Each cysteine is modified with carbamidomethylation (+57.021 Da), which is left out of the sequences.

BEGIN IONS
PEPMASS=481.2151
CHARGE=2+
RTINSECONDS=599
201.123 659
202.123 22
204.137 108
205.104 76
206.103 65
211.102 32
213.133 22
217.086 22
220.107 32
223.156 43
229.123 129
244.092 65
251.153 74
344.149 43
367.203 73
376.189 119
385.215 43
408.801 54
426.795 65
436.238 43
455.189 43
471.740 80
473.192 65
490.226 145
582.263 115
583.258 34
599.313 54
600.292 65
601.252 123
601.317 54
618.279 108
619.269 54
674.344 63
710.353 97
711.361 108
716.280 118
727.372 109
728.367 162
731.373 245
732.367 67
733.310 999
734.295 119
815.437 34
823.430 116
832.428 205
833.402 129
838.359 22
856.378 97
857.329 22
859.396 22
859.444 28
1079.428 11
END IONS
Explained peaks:
y7	733.31
a2	201.12
y5	490.23
b2	229.12
y6-NH3	601.25
y4	376.19
y7-NH3	716.28
y6	618.28
y2	204.14
int DQ	244.09
y5-NH3	473.19
b3	344.15
b4-NH3	455.19
Sequence: DLDQNGDGK (0.85); alternatively DLDQGDNGK (0.10)
Modified residues: none
Precursor mass error: +0.8 ppm
Order not fixed by the main ion series: D1-L2, G6-D7, G8-K9

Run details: The sample is from Oncorhynchus mykiss. Experimental condition: material: posterior intestinal mucosa; treatment: Yersinia ruckeri biotype 1 (CSF007-82) bath exposure; time: 3 days post exposure; extract: FASP tryptic digest. Proteins were proteolysed with trypsin. For these measurements the instrument was TripleTOF 5600.